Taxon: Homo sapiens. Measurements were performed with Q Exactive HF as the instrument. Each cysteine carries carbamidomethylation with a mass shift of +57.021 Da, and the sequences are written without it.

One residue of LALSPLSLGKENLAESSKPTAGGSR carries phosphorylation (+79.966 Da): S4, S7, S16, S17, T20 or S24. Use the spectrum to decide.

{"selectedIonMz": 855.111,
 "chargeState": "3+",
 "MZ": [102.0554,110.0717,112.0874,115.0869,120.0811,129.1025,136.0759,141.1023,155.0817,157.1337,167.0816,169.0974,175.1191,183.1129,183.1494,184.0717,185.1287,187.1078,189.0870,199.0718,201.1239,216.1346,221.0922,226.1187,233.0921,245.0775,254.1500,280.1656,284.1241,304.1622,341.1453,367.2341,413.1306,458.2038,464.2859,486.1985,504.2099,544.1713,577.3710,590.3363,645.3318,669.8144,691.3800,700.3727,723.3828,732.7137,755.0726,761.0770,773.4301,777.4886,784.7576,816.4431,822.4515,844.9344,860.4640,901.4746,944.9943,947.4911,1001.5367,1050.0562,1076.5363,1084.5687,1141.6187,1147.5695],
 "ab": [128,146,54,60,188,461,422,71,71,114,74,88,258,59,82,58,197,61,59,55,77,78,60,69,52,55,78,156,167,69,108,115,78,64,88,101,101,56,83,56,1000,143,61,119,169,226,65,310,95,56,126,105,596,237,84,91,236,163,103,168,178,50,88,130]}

Localization to S4 is in line with y19^2 at 944.9943 and y20^2 at 1001.5367; localization to S7 is not. Fits S4, not S16: y17^2 at 844.9344, y19^2 at 944.9943 and y11 at 1076.5363. Agreement with y17^2 at 844.9344, y19^2 at 944.9943 and y11 at 1076.5363 is found for S4 but not for S17. Modified at S4: LALS(+79.97)PLSLGKENLAESSKPTAGGSR.

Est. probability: 99%
Interpreted peaks: Imm-E 102.0554, Imm-R-NH3 112.0874, a2 157.1337, y1 175.1191, int(LS-H2O) 183.1129, b2 185.1287, int(LS) 201.1239, int(SK) 216.1346, b4-H3PO4 367.2341, b5-H3PO4 464.2859, b6-H3PO4 577.3710, y7 645.3318, b13-NH3^2 700.3727, y8 773.4301, b8-H3PO4 777.4886, precursor-H3PO4^3 822.4515, y17^2 844.9344, y9 860.4640, y18^2 901.4746, y19^2 944.9943, y10 947.4911, y20^2 1001.5367, y21^2 1050.0562, y11 1076.5363, y22-H3PO4^2 1084.5687, y12 1147.5695